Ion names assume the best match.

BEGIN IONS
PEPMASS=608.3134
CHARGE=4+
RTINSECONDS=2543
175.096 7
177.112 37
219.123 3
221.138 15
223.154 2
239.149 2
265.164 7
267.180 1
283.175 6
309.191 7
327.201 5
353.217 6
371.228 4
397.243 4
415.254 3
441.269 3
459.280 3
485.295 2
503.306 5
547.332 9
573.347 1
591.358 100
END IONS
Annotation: no ion series assigned
Putative peptide: M(ox)NSVVALDLAISKETDAFQPHK (confidence 0.60); else something unlisted (confidence 0.40)
Neutral mass: 2429.224 Da

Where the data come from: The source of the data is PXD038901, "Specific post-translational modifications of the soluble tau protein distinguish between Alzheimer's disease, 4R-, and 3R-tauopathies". The sample material stems from Homo sapiens. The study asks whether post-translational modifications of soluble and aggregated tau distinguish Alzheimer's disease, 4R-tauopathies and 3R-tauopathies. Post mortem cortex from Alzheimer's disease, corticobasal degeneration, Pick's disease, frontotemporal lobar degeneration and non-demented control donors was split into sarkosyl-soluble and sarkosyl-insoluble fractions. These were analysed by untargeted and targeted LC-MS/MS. Conditions of this sample: material: post mortem brain cortex. Enzymatic digestion was performed using trypsin. Fragmentation: HCD; instrument: Orbitrap Fusion Lumos.